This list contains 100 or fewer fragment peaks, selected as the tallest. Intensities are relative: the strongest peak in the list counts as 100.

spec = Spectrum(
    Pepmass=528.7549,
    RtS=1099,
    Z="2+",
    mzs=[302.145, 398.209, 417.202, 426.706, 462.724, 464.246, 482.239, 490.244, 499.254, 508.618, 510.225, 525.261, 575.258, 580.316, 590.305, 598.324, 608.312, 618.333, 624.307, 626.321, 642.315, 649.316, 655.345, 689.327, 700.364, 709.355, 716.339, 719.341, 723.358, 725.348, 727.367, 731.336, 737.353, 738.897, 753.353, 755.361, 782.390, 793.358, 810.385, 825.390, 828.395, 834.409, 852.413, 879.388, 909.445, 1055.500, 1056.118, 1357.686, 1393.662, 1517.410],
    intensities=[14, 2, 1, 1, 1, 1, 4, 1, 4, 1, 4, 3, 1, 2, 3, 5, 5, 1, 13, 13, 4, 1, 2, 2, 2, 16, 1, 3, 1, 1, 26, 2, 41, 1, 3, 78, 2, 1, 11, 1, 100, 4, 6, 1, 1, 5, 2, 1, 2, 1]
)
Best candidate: EVPRGSEPW, very strong
Formula: C47H69N13O15; Calculated monoisotopic mass: 1055.5036 Da; Precursor mass error: -7.9 ppm; Matched intensity: 81%; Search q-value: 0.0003; Source protein: NF-kappa-B inhibitor alpha (NFKBIA, P25963); Location: 58-66; Species: Homo sapiens
Fragment assignments: 828.395 -> y7, 755.361 -> b7, 737.353 -> b7-H2O, 727.367 -> a7, 302.145 -> y2, 624.307 -> int. PRGSEP, 626.321 -> b6, 810.385 -> y7-H2O, 852.413 -> b8, 608.312 -> b6-H2O, 598.324 -> a6, 834.409 -> b8-H2O, 731.336 -> y6, 398.209 -> int. PRGS, 464.246 -> y8²⁺, 426.706 -> b8²⁺, 909.445 -> y8-H2O, 575.258 -> y5

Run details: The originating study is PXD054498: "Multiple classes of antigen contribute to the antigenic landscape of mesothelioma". The sample analysed here came from Homo sapiens. Experimental condition: material: pleural effusion cells; clinical group: epithelioid malignant pleural mesothelioma; extract: HLA class I peptides (W6/32 immunoprecipitation). Take into account that no protease digestion was applied to these peptides. The instrument used was Bruker Daltonics timsTOF series.